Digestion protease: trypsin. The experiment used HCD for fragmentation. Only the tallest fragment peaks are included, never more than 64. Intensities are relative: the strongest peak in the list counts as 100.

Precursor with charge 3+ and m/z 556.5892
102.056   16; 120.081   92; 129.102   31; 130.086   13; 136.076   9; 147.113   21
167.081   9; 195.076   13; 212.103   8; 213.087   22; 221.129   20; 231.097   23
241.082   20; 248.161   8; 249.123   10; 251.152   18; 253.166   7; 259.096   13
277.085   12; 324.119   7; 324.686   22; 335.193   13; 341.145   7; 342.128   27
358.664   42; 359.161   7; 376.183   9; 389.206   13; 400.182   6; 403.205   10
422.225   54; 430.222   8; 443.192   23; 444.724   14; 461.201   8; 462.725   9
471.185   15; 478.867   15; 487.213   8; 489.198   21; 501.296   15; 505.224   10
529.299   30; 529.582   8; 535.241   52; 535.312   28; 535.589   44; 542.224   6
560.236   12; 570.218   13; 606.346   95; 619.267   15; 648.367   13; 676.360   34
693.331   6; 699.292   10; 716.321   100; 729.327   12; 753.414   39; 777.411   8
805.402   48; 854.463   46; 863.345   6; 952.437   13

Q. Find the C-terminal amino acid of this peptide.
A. Residue: lysine (K).

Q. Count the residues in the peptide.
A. 13 residues in total.

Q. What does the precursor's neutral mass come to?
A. With 1.00728 as the proton mass, (m/z − 1.00728) × 3 = 1666.746 Da.

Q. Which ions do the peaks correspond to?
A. 102.06: E immonium, 120.08: F immonium, 129.10: y1-H2O, 130.09: y1-NH3, 147.11: y1, 253.17: b2-NH3, 341.15: int(PNE), 358.66: y6++, 376.18: y3, 403.21: b6++, 430.22: b3, 487.21: y4-H2O, 505.22: y4, 570.22: int(PNEND), 619.27: y5, 648.37: a5, 676.36: b5, 699.29: y6-NH3, 716.32: y6, 777.41: a6, 805.40: b6, 952.44: b7

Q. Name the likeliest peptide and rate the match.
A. LRC(cam)VFEM(ox)PNENDK (very strong)

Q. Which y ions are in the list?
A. y1, y3, y4, y5 and y6.

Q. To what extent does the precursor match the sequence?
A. Computed m/z 556.5887, giving +0.9 ppm error.

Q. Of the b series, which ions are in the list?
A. b3, b5, b6 and b7.

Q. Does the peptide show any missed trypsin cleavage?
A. After R2; 1 in total.